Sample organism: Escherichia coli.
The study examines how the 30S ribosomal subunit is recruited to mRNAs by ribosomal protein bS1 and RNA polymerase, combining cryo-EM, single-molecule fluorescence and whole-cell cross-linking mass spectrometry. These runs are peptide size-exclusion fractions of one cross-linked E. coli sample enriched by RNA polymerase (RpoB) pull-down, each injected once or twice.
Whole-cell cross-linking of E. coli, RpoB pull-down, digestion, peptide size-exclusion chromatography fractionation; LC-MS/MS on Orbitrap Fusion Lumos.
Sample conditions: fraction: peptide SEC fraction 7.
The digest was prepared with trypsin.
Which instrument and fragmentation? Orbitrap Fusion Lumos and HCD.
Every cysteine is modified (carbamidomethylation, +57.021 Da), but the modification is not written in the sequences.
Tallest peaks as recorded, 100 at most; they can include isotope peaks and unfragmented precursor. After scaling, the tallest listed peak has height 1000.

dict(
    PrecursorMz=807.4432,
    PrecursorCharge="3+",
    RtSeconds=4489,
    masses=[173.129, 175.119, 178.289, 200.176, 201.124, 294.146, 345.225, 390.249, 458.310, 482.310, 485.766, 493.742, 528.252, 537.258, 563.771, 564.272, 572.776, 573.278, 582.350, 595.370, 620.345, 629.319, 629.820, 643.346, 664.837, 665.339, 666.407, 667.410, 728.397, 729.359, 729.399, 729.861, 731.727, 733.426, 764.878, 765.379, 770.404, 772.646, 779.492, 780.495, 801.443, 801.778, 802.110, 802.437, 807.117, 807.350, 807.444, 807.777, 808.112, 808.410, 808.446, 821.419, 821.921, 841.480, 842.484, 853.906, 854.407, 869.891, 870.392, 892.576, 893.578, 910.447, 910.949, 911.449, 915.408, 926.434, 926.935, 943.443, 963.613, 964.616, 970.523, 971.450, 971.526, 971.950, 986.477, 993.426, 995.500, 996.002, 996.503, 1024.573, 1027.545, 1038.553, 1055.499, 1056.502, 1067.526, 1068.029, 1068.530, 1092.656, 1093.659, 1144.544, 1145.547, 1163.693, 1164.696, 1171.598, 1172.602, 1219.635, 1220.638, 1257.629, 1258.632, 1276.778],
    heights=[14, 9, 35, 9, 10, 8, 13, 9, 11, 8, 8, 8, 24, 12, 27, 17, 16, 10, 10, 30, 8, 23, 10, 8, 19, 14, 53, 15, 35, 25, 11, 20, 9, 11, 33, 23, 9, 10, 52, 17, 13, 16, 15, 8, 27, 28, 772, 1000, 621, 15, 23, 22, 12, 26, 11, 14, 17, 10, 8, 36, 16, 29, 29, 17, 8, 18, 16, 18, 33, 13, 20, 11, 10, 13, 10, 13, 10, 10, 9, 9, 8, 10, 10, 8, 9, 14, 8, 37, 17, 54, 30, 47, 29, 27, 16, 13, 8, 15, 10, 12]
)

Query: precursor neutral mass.
2419.308 Da, which is the difference m/z − 1.00728 multiplied by 3.

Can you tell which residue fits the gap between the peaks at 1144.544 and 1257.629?
The difference is 113.085, which corresponds to leucine or isoleucine (L/I), residue mass 113.084.

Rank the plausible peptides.
RPMAVGTGSESAIAEALLAHLGLR (0.99)

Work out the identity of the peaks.
m/z 175.119: y1
m/z 345.225: y3
m/z 390.249: y7^2
m/z 458.310: y4
m/z 482.310: y9^2
m/z 493.742: b10^2
m/z 528.252: b11-18^2
m/z 537.258: b11^2
m/z 563.771: b12-18^2
m/z 564.272: b12-18^2 13C
m/z 572.776: b12^2
m/z 573.278: b12^2 13C
m/z 582.350: y11^2
m/z 595.370: y5
m/z 629.319: b13^2
m/z 629.820: b13^2 13C
m/z 664.837: b14^2
m/z 665.339: b14^2 13C
m/z 666.407: y6
m/z 667.410: y6 13C
m/z 729.359: b15^2
m/z 729.861: b15^2 13C
m/z 764.878: b16^2
m/z 765.379: b16^2 13C
m/z 770.404: b8
m/z 779.492: y7
m/z 780.495: y7 13C
m/z 801.443: precursor-18^3
m/z 801.778: precursor-18^3 13C
m/z 802.110: precursor-18^3 13C2
m/z 807.444: precursor^3
m/z 807.777: precursor^3 13C
m/z 808.112: precursor^3 13C2
m/z 808.446: precursor^3 13C3
m/z 821.419: b17^2
m/z 821.921: b17^2 13C
m/z 892.576: y8
m/z 893.578: y8 13C
m/z 963.613: y9
m/z 964.616: y9 13C
m/z 986.477: b10
m/z 1038.553: b21^2
m/z 1055.499: b11-18
m/z 1056.502: b11-18 13C
m/z 1092.656: y10
m/z 1093.659: y10 13C
m/z 1144.544: b12
m/z 1145.547: b12 13C
m/z 1163.693: y11
m/z 1164.696: y11 13C
m/z 1257.629: b13
m/z 1258.632: b13 13C
m/z 1276.778: y12

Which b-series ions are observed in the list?
b8, b10, b11, b12, b13, b14, b15, b16, b17 and b21.

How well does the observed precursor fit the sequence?
The theoretical m/z is 807.4408, which gives an error of +3.0 ppm.

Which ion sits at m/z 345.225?
Assignment for m/z 345.225: y3, i.e. the last 3 residues (GLR), charge 1+.

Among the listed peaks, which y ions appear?
y1, y3, y4, y5, y6, y7, y8, y9, y10, y11 and y12.